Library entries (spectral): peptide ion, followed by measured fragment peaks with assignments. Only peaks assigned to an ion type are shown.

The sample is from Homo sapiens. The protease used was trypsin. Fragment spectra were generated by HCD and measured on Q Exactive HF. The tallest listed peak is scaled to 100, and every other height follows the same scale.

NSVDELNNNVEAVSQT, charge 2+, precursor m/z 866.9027
1099.498 | 6 = b10+
1082.478 | 10 = b10-NH3+
1000.430 | 6 = b9+
983.409 | 6 = b9-NH3+
982.418 | 5 = b9-H2O+
772.345 | 5 = b7+
658.304 | 5 = b6+
545.220 | 15 = b5+
527.210 | 5 = b5-H2O+
442.204 | 4 = int NNNV
416.214 | 11 = y4-H2O+
416.178 | 5 = b4+
398.169 | 4 = b4-H2O+
358.162 | 5 = int DEL
343.136 | 4 = int NNN
335.157 | 18 = y3+
318.129 | 26 = y3-NH3+
317.146 | 49 = y3-H2O+
301.151 | 17 = b3+
300.156 | 5 = int VEA
284.124 | 5 = b3-NH3+
283.140 | 19 = b3-H2O+
248.125 | 11 = y2+
245.077 | 11 = int DE
231.098 | 35 = y2-NH3+
230.114 | 42 = y2-H2O+
229.119 | 6 = int VE
229.094 | 6 = int NN
216.098 | 100 = int SQ
202.082 | 23 = b2+
201.087 | 4 = int EA
198.088 | 5 = int SQ-H2O
187.108 | 5 = int SV
184.072 | 5 = b2-H2O+
174.088 | 12 = a2+
173.092 | 5 = int EA-CO
171.113 | 4 = int AV
169.098 | 5 = int SV-H2O
143.118 | 9 = int AV-CO
102.056 | 11 = y1-H2O+
101.072 | 15 = immonium Q
Estimated confidence: confident

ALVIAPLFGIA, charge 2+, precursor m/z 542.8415
678.452 | 7 = b7+
565.369 | 4 = b6+
528.319 | 7 = int PLFGI
468.318 | 8 = b5+
415.232 | 15 = int PLFG
397.281 | 9 = b4+
358.212 | 12 = int PLF
284.197 | 32 = b3+
282.181 | 12 = int IAP
242.150 | 15 = y3-H2O+
203.139 | 11 = y2+
185.129 | 56 = b2+
157.134 | 40 = a2+
120.081 | 100 = immonium F
Estimated confidence: confident